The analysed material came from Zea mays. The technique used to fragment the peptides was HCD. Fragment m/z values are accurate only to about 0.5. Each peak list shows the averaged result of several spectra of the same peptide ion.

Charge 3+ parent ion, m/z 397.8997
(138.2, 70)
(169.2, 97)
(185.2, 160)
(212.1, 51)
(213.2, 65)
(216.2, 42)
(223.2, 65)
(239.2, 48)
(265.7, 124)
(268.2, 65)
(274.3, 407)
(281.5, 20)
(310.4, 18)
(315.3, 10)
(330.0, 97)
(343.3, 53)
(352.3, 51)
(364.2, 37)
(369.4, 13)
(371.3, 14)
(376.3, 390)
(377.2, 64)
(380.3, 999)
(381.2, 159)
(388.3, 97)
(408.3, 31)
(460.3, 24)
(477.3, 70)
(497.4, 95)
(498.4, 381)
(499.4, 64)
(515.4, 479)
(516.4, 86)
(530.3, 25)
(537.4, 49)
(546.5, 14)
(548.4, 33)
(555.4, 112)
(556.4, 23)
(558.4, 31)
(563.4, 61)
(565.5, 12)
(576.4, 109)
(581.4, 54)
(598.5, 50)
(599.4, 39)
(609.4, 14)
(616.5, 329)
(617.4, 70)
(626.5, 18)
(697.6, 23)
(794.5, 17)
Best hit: EHIPVTQLVR, 0.98
Modifications: none | Intensity explained: 62% | Bond coverage: 5 of 9
Fragment matches:
(138.2, 70) (none)
(169.2, 97) (none)
(185.2, 160) (none)
(212.1, 51) (none)
(213.2, 65) (none)
(216.2, 42) (none)
(223.2, 65) (none)
(239.2, 48) (none)
(265.7, 124) (none)
(268.2, 65) (none)
(274.3, 407) (y2)
(281.5, 20) (none)
(310.4, 18) (none)
(315.3, 10) (none)
(330.0, 97) (none)
(343.3, 53) (none)
(352.3, 51) (a3)
(364.2, 37) (none)
(369.4, 13) (none)
(371.3, 14) (none)
(376.3, 390) (none)
(377.2, 64) (none)
(380.3, 999) (b3)
(381.2, 159) (b3 iso1)
(388.3, 97) (none)
(408.3, 31) (none)
(460.3, 24) (none)
(477.3, 70) (b4)
(497.4, 95) (y4-H2O)
(498.4, 381) (y4-NH3)
(499.4, 64) (y4-NH3 iso1)
(515.4, 479) (y4)
(516.4, 86) (y4 iso1)
(530.3, 25) (none)
(537.4, 49) (none)
(546.5, 14) (none)
(548.4, 33) (none)
(555.4, 112) (none)
(556.4, 23) (none)
(558.4, 31) (b5-H2O)
(563.4, 61) (none)
(565.5, 12) (none)
(576.4, 109) (b5)
(581.4, 54) (none)
(598.5, 50) (y5-H2O)
(599.4, 39) (none)
(609.4, 14) (none)
(616.5, 329) (y5)
(617.4, 70) (y5 iso1)
(626.5, 18) (none)
(697.6, 23) (y6-H2O)
(794.5, 17) (none)